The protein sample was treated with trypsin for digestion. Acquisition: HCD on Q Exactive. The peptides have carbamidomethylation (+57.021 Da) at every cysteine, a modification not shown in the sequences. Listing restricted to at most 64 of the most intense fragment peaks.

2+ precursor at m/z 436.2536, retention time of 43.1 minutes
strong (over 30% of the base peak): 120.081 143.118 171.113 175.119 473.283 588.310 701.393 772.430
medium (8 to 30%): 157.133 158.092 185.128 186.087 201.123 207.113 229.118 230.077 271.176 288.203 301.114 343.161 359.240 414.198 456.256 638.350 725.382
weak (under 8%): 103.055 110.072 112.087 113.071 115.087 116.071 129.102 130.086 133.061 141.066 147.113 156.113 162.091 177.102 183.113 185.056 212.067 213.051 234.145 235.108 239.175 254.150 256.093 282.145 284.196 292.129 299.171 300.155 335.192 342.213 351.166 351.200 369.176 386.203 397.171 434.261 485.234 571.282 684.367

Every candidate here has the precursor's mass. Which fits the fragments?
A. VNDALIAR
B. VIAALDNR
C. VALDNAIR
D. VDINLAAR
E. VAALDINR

Which one? C, VALDNAIR.

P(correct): 99%
Peak annotations:
- y1, 175.119
- y2, 288.203
- y3, 359.240
- y4, 473.283
- y5, 588.310
- y6, 701.393
- y6++, 351.200
- y7, 772.430
- b2, 171.113
- b3, 284.196
- y1-NH3, 158.092
- y2-NH3, 271.176
- y3-NH3, 342.213
- y4-NH3, 456.256
- y5-NH3, 571.282
- y6-NH3, 684.367
- a2, 143.118
- AL-CO internal, 157.133
- AL internal, 185.128
- NA internal, 186.087
- LD-CO internal, 201.123
- LD internal, 229.118
- DN internal, 230.077
- NAI internal, 299.171
- ALD internal, 300.155
- DNA internal, 301.114
- LDN internal, 343.161
- ALDN internal, 414.198
- imm(R-NH3), 112.087